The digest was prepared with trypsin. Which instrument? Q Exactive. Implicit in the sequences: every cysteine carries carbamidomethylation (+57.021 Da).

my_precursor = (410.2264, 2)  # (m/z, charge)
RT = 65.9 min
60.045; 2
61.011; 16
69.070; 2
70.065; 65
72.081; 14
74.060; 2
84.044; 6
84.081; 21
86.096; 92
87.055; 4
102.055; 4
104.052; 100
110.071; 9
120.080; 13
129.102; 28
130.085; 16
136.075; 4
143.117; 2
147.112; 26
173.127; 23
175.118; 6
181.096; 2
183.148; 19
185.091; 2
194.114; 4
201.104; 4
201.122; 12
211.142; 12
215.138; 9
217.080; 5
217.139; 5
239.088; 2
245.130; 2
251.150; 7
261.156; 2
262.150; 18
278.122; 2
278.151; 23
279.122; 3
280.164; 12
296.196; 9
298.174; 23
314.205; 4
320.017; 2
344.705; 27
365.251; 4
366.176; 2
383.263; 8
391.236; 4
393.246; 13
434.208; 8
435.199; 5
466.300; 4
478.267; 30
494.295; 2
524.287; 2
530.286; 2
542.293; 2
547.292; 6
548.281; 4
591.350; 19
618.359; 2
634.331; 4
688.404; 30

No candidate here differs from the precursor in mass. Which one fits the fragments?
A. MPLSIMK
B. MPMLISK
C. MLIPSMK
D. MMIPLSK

A; MPLSIMK. Counting the matched b and y ions gives 8 for A, 4 for B, 6 for C and 3 for D.

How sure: 0.99
Explained peaks: 60.045 = S immonium, 70.065 = P immonium, 84.081 = K-NH3 immonium, 86.096 = L/I immonium, 104.052 = M immonium, 129.102 = y1-H2O, 130.085 = y1-NH3, 147.112 = y1, 173.127 = internal LS-CO, 183.148 = internal PL-CO, 201.104 = a2, 201.122 = internal LS, 211.142 = internal PL, 245.130 = internal IM, 278.151 = y2, 280.164 = internal PLS-H2O, 296.196 = internal LSI-H2O, 298.174 = internal PLS, 314.205 = internal LSI, 344.705 = y6++, 391.236 = y3, 478.267 = y4, 524.287 = b5-H2O, 542.293 = b5, 591.350 = y5, 688.404 = y6